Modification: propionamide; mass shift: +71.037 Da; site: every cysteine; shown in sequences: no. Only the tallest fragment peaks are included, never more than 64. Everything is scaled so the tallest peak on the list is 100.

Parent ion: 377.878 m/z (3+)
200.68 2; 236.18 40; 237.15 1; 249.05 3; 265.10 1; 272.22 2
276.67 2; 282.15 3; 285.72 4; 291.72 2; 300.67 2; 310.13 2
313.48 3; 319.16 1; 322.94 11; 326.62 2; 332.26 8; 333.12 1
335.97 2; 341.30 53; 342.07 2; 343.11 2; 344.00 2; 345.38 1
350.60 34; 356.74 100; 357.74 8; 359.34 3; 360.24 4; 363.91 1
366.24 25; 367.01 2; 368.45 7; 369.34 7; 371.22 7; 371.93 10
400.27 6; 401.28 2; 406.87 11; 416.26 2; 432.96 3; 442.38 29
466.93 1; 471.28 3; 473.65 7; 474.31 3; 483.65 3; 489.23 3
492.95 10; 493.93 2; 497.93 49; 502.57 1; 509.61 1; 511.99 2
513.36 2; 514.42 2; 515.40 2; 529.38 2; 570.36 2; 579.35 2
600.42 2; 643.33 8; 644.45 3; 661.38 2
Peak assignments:
y4^2: 236.18
b2: 249.05
y5^2: 300.67
precursor-H2O^3: 371.93
y3: 400.27
y7^2: 406.87
y8^2: 442.38
y4: 471.28
y9^2: 492.95
b6-H2O: 643.33
b6-H2O+i: 644.45
b6: 661.38
Interpretation: M[+15.9949]TAVLEAPRK - 99%
Modified residues: oxidation on M1; Molecular formula: C48H86N14O15S; Measured neutral mass: 1130.612 Da

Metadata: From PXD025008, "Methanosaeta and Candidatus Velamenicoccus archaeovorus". The sample: run type: fraction series; organism: Methanosaeta and Candidatus Velamenicoccus archaeovorus (enrichment culture); material: cells; medium: methanogenic medium with limonene as carbon source; extract: 10 000 S pellet (10kS cells); fraction: gel slice 04. Proteins were cut into peptides with trypsin. MS instrument: LTQ Orbitrap Velos | fragmentation: CID. Low-resolution MS/MS; allow 0.5 m/z on fragment masses.